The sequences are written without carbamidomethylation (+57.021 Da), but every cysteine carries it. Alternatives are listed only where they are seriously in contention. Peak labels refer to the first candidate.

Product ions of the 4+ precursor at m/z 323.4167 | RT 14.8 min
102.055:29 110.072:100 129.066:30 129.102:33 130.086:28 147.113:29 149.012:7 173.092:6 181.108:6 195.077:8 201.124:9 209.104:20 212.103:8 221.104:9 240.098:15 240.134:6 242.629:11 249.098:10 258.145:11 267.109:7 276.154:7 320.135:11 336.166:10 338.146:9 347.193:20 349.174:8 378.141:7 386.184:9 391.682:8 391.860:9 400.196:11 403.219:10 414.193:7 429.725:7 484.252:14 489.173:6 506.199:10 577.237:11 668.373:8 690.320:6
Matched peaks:
y1 +K 147.113
y2 +E 276.154
y3 +A 347.193
y4 +H 484.252
y4^2 242.629
y6 +AL 668.373
y7^2 +H 403.219
y1-18 129.102
y1-17 130.086
y2-18 258.145
a2 201.124
int HA-28 181.108
int HA 209.104
int EH-18 249.098
int EH 267.109
int EHA-18 320.135
int EHA 338.146
imm(E) 102.055
imm(H) 110.072
Suggested sequence: VEQEHALHAEK [0.99]
Mods: none | Molecular formula: C55H87N17O19 | Bonds covered: 6 of 10 | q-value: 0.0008 | Precursor neutral mass: 1289.638 Da

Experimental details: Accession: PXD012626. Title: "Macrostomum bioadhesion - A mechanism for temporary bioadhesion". organism=Macrostomum lignano. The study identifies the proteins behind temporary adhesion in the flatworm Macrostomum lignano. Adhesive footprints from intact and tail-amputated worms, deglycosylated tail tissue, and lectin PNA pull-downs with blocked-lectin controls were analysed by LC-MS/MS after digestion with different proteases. Footprint, tail tissue or PNA pull-down proteins reduced (DTT), alkylated (iodoacetamide), digested with trypsin, chymotrypsin, V8, LysC or LysN, ZipTip C18 cleanup; nano-HPLC C18 column coupled to Q Exactive. Sample conditions: strain: DV1. Peptides were produced with trypsin as the protease. Recorded with HCD fragmentation (instrument: Q Exactive).